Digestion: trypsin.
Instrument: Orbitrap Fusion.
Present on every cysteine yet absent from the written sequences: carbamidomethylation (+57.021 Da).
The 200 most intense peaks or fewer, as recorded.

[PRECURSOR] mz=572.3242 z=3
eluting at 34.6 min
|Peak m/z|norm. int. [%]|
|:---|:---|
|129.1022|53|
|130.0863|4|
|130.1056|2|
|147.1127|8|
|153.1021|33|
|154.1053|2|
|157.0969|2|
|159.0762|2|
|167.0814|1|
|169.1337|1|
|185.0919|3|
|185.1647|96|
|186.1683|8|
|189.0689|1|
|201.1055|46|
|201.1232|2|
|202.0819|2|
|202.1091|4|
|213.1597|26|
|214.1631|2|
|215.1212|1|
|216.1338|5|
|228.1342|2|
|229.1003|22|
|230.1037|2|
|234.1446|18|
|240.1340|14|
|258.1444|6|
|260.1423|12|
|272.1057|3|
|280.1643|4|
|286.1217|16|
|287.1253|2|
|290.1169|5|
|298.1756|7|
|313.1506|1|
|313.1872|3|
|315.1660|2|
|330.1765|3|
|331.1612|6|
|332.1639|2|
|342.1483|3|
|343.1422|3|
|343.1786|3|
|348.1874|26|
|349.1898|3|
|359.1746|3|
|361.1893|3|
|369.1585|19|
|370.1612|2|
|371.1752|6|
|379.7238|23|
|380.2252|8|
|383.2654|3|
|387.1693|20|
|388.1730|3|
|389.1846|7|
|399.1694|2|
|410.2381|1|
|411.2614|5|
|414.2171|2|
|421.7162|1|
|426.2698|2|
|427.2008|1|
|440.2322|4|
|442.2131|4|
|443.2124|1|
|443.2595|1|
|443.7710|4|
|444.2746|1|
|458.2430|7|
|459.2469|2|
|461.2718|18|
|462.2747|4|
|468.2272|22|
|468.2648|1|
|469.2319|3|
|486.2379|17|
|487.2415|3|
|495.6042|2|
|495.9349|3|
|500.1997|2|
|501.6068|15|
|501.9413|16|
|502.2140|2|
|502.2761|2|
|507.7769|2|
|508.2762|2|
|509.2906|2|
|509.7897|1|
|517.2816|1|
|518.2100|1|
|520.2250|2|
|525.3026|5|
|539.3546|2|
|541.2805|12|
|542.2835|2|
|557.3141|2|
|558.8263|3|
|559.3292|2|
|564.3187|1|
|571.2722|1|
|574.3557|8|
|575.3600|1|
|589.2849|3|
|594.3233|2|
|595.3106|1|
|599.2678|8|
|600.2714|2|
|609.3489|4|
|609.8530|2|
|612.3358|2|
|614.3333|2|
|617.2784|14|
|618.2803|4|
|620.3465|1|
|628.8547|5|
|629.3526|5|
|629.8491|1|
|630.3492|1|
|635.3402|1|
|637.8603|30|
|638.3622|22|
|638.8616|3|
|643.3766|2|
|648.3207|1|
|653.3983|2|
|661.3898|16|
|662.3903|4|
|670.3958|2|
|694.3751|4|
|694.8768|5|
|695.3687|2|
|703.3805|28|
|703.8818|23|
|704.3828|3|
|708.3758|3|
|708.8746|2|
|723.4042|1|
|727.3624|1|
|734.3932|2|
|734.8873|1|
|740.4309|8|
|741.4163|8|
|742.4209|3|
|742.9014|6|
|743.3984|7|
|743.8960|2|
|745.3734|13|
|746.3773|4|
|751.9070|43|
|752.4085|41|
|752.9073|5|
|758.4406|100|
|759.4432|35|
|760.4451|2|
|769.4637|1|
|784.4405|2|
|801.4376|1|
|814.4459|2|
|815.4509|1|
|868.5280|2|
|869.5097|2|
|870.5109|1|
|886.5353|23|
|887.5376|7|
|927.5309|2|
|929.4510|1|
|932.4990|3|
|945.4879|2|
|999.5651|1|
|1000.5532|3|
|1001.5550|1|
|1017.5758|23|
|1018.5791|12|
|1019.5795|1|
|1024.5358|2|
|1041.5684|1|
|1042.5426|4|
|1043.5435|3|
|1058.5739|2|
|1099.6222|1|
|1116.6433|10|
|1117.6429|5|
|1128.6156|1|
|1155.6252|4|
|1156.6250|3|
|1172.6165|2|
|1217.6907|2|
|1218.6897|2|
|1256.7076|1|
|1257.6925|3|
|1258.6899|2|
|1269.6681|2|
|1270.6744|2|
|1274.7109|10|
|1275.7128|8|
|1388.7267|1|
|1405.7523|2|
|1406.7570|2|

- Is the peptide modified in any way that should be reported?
  No, there is none to report.

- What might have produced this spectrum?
  IVPMGTVMKPSIINSK (confidence 0.99)

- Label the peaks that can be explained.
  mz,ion
129.1022,y1-18
130.0863,y1-17
130.1056,y1-18 isotope
147.1127,y1
157.0969,internal-PS-28
159.0762,internal-GT
167.0814,internal-PS-18
185.0919,internal-PS
185.1647,a2
186.1683,a2 isotope
189.0689,internal-MG
201.1055,internal-PM-28
201.1232,internal-TV
202.0819,internal-NS
202.1091,internal-PM-28 isotope
213.1597,b2
214.1631,b2 isotope
216.1338,y2-18
228.1342,internal-IN
229.1003,internal-PM
230.1037,internal-PM isotope
234.1446,y2
240.1340,internal-GTV-18
258.1444,internal-GTV
260.1423,internal-MK
272.1057,internal-MGT-18
280.1643,internal-PSI-18
286.1217,internal-PMG
287.1253,internal-PMG isotope
290.1169,internal-MGT
298.1756,internal-PSI
313.1872,internal-KPS
315.1660,internal-INS
330.1765,y3-18
331.1612,y3-17
332.1639,internal-TVM
348.1874,y3
349.1898,y3 isotope
379.7238,y7(2+)
380.2252,y7(2+) isotope
387.1693,internal-PMGT
388.1730,internal-PMGT isotope
389.1846,internal-MGTV
411.2614,internal-PSII
426.2698,internal-KPSI
443.2595,y4-18
443.7710,y8(2+)
444.2746,y8(2+) isotope
461.2718,y4
462.2747,y4 isotope
486.2379,internal-PMGTV
487.2415,internal-PMGTV isotope
501.6068,y14(3+)
501.9413,y14(3+) isotope
502.2761,y14(3+) 2nd isotope
509.2906,y9(2+)
509.7897,y9(2+) isotope
525.3026,internal-PSIIN
558.8263,y10(2+)
559.3292,y10(2+) isotope
574.3557,y5
575.3600,y5 isotope
609.3489,y11(2+)
609.8530,y11(2+) isotope
612.3358,internal-PSIINS
617.2784,internal-PMGTVM
618.2803,internal-PMGTVM isotope
628.8547,y12-18(2+)
629.3526,y12-18(2+) isotope
629.8491,y12-18(2+) 2nd isotope
630.3492,y12-18(2+) 3rd isotope
637.8603,y12(2+)
638.3622,y12(2+) isotope
638.8616,y12(2+) 2nd isotope
643.3766,y6-18
661.3898,y6
662.3903,y6 isotope
694.3751,y13-18(2+)
694.8768,y13-18(2+) isotope
703.3805,y13(2+)
703.8818,y13(2+) isotope
704.3828,y13(2+) 2nd isotope
740.4309,y7-18
741.4163,b14(2+)
742.9014,y14-18(2+)
743.3984,y14-17(2+)
743.8960,y14-17(2+) isotope
751.9070,y14(2+)
752.4085,y14(2+) isotope
752.9073,y14(2+) 2nd isotope
758.4406,y7
759.4432,y7 isotope
760.4451,y7 2nd isotope
801.4376,y15(2+)
868.5280,y8-18
869.5097,y8-17
870.5109,y8-17 isotope
886.5353,y8
887.5376,y8 isotope
999.5651,y9-18
1000.5532,y9-17
1001.5550,y9-17 isotope
1017.5758,y9
1018.5791,y9 isotope
1019.5795,y9 2nd isotope
1099.6222,y10-17
1116.6433,y10
1117.6429,y10 isotope
1217.6907,y11
1218.6897,y11 isotope
1256.7076,y12-18
1257.6925,y12-17
1258.6899,y12-17 isotope
1274.7109,y12
1275.7128,y12 isotope
1388.7267,y13-17
1405.7523,y13
1406.7570,y13 isotope